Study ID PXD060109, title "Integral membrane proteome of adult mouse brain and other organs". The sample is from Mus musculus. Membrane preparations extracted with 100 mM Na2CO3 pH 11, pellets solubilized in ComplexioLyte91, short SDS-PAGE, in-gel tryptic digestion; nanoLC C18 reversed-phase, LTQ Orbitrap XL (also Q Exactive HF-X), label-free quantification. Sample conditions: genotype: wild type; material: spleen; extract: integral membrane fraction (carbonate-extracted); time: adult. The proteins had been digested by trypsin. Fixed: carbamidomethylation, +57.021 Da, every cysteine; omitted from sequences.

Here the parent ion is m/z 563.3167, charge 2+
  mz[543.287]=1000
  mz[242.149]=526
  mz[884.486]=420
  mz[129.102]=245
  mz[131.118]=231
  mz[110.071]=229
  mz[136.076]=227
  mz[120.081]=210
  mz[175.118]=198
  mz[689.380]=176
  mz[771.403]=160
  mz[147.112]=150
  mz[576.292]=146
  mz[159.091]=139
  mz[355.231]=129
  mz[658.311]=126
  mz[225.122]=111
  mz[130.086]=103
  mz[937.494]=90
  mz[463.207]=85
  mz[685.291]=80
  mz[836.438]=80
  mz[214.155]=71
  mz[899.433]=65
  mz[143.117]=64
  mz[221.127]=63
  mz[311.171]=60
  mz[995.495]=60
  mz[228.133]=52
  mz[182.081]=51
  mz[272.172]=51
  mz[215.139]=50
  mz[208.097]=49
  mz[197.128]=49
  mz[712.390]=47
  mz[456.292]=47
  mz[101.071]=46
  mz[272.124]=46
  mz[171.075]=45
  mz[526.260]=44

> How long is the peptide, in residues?
9 residues long.

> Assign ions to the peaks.
imm Q	101.07
y(1)+	175.12
a(2)+	214.16
b(2)-NH3+	225.12
b(2)+	242.15
y(2)+	272.17
b(3)+	355.23
y(5)+	658.31
y(6)+	771.40
b(7)-H2O+	836.44
y(7)+	884.49

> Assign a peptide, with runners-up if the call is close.
IQLLQEEPR
Probability correct: 0.99
Could also be: none